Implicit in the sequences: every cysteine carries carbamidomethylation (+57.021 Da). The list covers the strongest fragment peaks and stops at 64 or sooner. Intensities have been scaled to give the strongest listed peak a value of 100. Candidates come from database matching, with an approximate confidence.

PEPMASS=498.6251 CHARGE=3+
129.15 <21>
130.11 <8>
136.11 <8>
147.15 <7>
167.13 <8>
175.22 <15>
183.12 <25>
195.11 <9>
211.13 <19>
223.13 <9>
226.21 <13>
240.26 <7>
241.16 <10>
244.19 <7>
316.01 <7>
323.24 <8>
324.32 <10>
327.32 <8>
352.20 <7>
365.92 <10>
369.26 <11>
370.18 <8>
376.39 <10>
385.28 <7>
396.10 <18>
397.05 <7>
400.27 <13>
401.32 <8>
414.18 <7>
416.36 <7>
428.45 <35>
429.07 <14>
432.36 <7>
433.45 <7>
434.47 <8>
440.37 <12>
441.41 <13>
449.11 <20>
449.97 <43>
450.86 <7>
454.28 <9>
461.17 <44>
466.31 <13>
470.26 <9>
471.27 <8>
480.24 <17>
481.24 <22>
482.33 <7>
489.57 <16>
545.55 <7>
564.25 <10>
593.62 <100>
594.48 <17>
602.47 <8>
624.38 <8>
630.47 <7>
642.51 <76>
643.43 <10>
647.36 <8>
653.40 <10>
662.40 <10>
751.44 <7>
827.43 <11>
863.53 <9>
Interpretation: LPPPKPLPGT(+79.97)LKR
Confidence in the match: confident, 99%
Competing matches: none
Mods: phosphorylation on T10 | Calculated mass: 1492.8531 Da | Precursor mass error: +0.3 ppm | From protein: Disintegrin and metalloproteinase domain-containing protein 10 (ADAM10, O14672) | Location: 710-722 | Protein's organism: Homo sapiens | Precursor neutral mass: 1492.853 Da
Fragment assignments:
129.15 <21> <unassigned>
130.11 <8> <unassigned>
136.11 <8> <unassigned>
147.15 <7> <unassigned>
167.13 <8> <unassigned>
175.22 <15> <y(1)>
183.12 <25> <a(2)>
195.11 <9> <unassigned>
211.13 <19> <b(2)>
223.13 <9> <unassigned>
226.21 <13> <unassigned>
240.26 <7> <unassigned>
241.16 <10> <unassigned>
244.19 <7> <unassigned>
316.01 <7> <unassigned>
323.24 <8> <unassigned>
324.32 <10> <unassigned>
327.32 <8> <y(6)-98(2+)>
352.20 <7> <unassigned>
365.92 <10> <unassigned>
369.26 <11> <unassigned>
370.18 <8> <unassigned>
376.39 <10> <y(6)(2+)>
385.28 <7> <unassigned>
396.10 <18> <unassigned>
397.05 <7> <unassigned>
400.27 <13> <unassigned>
401.32 <8> <unassigned>
414.18 <7> <unassigned>
416.36 <7> <y(3)>
428.45 <35> <y(12)-98(3+) or y(11)(3+)>
429.07 <14> <unassigned>
432.36 <7> <y(8)-98(2+)>
433.45 <7> <unassigned>
434.47 <8> <unassigned>
440.37 <12> <unassigned>
441.41 <13> <unassigned>
449.11 <20> <unassigned>
449.97 <43> <unassigned>
450.86 <7> <unassigned>
454.28 <9> <unassigned>
461.17 <44> <y(12)(3+)>
466.31 <13> <parent-98(3+)>
470.26 <9> <unassigned>
471.27 <8> <unassigned>
480.24 <17> <unassigned>
481.24 <22> <y(8)(2+)>
482.33 <7> <unassigned>
489.57 <16> <unassigned>
545.55 <7> <unassigned>
564.25 <10> <unassigned>
593.62 <100> <y(11)-98(2+) or y(10)(2+)>
594.48 <17> <unassigned>
602.47 <8> <unassigned>
624.38 <8> <unassigned>
630.47 <7> <b(6)>
642.51 <76> <y(11)(2+)>
643.43 <10> <unassigned>
647.36 <8> <unassigned>
653.40 <10> <y(6)-98>
662.40 <10> <unassigned>
751.44 <7> <y(6)>
827.43 <11> <unassigned>
863.53 <9> <y(8)-98>

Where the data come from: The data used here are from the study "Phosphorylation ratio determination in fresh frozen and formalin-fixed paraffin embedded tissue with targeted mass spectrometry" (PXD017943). The sample derives from Homo sapiens. Experimental condition: material: fresh frozen brain tissue; clinical group: normal brain. Instrument for these spectra: Orbitrap Fusion Lumos. Fragment m/z values are accurate only to about 0.5.